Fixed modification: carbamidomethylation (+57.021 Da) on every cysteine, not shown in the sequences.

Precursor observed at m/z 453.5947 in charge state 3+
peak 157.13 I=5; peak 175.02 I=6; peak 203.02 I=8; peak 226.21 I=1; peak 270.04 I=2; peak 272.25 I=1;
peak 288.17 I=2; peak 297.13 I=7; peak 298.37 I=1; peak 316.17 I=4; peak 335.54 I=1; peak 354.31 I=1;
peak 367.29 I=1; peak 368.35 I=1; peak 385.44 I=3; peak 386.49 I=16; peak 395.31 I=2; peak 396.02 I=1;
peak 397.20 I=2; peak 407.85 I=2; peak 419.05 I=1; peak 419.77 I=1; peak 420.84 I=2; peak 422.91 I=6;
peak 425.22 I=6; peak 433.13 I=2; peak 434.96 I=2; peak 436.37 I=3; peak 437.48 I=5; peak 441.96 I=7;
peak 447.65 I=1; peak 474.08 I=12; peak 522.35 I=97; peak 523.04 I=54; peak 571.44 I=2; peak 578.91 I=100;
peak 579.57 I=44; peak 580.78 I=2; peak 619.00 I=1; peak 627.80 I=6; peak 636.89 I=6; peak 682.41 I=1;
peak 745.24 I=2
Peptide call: SDLPSNFKPIIK
Chance of being right: 0.75
Matched peaks:
  474.08 y8++
  522.35 y9++ +P
  578.91 y10++ +L
  386.49 y10+++
  203.02 b2 +SD
  316.17 b3 +L
  436.37 b8-H2O++
  175.02 a2

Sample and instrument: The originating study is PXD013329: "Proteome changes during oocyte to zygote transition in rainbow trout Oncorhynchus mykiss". This sample is of Oncorhynchus mykiss origin. Sample conditions: material: egg; extract: 1% SDS lysate, in-gel trypsin digest. Protease used: trypsin. Spectra were recorded on LTQ Orbitrap Elite using CID fragmentation. Low-resolution MS/MS; allow 0.5 m/z on fragment masses.